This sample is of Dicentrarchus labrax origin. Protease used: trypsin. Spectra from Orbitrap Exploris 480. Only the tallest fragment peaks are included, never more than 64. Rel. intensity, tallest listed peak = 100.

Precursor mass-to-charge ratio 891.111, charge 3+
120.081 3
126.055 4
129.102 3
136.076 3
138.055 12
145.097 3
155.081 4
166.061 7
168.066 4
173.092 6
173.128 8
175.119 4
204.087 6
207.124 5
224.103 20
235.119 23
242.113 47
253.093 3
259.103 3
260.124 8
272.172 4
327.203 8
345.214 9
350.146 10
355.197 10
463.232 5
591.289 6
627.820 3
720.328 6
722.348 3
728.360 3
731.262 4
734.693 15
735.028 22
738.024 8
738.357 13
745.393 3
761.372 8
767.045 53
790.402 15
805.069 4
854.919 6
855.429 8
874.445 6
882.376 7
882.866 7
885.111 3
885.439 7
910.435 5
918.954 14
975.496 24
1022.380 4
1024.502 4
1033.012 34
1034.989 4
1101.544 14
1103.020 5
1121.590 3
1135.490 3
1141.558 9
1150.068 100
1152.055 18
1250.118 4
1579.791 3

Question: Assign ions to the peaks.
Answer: 175.12 (y1 +R), 272.17 (y2 +P), 745.39 (y5 +WMR), 627.82 (y9^2), 1579.79 (y12 +PVE), 790.40 (y12^2), 854.92 (y13^2 +E), 918.95 (y14^2 +Q), 975.50 (y15^2 +I), 1033.01 (y16^2 +D), 1101.54 (y17^2 +H), 1150.07 (y18^2 +P), 1250.12 (y20^2 +SI), 173.09 (b2 +AT), 260.12 (b3 +S), 722.35 (b7), 728.36 (y5-17), 910.44 (y14-17^2), 1024.50 (y16-17^2), 1141.56 (y18-17^2), 155.08 (b2-18), 242.11 (b3-18), 355.20 (b4-18), 145.10 (a2), 885.11 (p-18^3), 885.44 (p-17^3), 207.12 (internal PH-28), 235.12 (internal PH), 253.09 (internal HD), 350.15 (internal PHD), 463.23 (internal IPHD), 591.29 (internal PHDIQ), 720.33 (internal PHDIQE)

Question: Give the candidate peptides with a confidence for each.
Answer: ATSIPHDIQEPVEC[Carbamidomethyl]LHVWMRPR (99%)

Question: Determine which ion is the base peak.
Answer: You are looking at y18^2 at m/z 1150.068, which corresponds to the last 18 residues (PHDIQEPVECLHVWMRPR), charge 2+.